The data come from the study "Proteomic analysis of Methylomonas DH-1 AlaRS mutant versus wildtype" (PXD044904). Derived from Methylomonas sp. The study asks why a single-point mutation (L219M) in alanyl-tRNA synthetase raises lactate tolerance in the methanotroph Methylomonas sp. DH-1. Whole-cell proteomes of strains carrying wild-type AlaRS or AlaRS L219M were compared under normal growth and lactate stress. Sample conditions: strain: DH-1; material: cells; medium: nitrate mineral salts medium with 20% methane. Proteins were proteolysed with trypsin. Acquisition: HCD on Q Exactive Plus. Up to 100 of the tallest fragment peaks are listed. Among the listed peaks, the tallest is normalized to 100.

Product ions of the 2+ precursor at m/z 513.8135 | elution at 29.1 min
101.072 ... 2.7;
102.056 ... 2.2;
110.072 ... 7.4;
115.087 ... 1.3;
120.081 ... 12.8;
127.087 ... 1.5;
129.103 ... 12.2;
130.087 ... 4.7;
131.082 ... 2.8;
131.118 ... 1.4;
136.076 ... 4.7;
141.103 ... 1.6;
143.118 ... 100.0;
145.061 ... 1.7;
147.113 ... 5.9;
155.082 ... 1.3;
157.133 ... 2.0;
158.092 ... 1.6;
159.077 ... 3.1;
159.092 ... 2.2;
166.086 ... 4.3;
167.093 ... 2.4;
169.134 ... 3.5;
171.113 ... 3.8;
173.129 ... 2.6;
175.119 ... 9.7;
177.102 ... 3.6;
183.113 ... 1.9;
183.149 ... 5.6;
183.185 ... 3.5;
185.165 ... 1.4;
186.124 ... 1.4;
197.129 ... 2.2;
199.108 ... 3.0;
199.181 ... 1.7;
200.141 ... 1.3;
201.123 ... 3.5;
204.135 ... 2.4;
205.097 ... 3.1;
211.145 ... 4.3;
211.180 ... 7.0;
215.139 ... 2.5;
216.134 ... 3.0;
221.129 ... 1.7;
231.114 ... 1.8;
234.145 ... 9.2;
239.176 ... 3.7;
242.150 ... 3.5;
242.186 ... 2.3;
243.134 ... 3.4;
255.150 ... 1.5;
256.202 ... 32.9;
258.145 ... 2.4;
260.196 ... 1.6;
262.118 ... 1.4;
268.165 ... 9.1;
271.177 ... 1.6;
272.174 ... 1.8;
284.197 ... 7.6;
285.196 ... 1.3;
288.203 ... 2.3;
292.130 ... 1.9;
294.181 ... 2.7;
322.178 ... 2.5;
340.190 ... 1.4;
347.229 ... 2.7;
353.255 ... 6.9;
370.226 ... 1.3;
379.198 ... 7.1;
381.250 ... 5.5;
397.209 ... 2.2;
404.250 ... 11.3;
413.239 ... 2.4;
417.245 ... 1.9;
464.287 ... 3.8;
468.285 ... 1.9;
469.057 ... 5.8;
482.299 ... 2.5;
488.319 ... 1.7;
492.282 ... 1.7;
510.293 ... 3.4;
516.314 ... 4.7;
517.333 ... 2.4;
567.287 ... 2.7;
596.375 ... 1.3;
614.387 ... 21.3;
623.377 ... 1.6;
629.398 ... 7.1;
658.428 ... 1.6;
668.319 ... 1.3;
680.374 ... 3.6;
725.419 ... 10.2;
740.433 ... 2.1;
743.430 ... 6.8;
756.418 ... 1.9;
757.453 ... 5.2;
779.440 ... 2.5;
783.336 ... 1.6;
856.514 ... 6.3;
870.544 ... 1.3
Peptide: [Carbamidomethyl]-ILEPIGISK (highly likely)
Modifications: carbamidomethylation on the N-terminus
Formula: C47H83N11O14
Calculated mass: 1025.6121 Da
Error: +0.3 ppm
Backbone bonds with an ion: 8 of 8
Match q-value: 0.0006
Neutral mass: 1025.612 Da
Stretches of unproven order: none
Assignments: {"y1 +K": 147.113, "y2 +S": 234.145, "y3 +I": 347.229, "y4 +G": 404.250, "y5 +I": 517.333, "y6 +P": 614.387, "y7 +E": 743.430, "y8 +L": 856.514, "b1 +[Carbamidomethyl]-I": 171.113, "b2 +L": 284.197, "b3 +E": 413.239, "b4 +P": 510.293, "b5 +I": 623.377, "y1-H2O": 129.103, "y1-NH3": 130.087, "y2-H2O": 216.134, "y6-H2O": 596.375, "y7-H2O": 725.419, "b4-H2O": 492.282, "a1": 143.118, "a2": 256.202, "a4": 482.299, "internal IS-CO": 173.129, "internal IS-H2O": 183.113, "internal PI-CO": 183.149, "internal IS": 201.123, "internal PI": 211.145, "internal LE-CO": 215.139, "internal LE": 243.134, "internal GIS": 258.145, "internal PIG": 268.165, "internal PIGI": 381.250, "internal EPIG": 397.209, "internal PIGIS": 468.285, "immonium E": 102.056}